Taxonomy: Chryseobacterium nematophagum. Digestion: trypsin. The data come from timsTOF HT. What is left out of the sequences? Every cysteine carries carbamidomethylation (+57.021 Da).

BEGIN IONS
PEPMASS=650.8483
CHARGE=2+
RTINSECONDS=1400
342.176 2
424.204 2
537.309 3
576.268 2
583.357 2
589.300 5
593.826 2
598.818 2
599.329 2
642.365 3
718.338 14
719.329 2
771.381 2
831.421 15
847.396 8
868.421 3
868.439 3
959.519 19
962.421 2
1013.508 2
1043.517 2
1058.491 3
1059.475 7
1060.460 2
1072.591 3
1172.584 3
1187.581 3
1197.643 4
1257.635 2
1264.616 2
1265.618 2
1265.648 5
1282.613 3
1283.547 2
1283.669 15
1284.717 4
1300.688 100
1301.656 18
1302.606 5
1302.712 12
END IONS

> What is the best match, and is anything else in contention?
1) NNIKLEEGVER - 99%

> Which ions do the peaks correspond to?
  1300.688 parent
  959.519 y8
  831.421 y7
  718.338 y6
  589.300 y5
  583.357 b5
  593.826 y10^2+
  342.176 b3

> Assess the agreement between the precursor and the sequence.
Against the calculated m/z of 650.8464, the error is +2.9 ppm.

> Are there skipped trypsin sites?
Total missed: 1 (after K4).

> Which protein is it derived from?
Uncharacterized protein (D1631_11620, A0A3M7THR8), residues 27 to 37 (shared; other genes: 1).

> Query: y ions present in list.
y5, y6, y7, y8 and y10.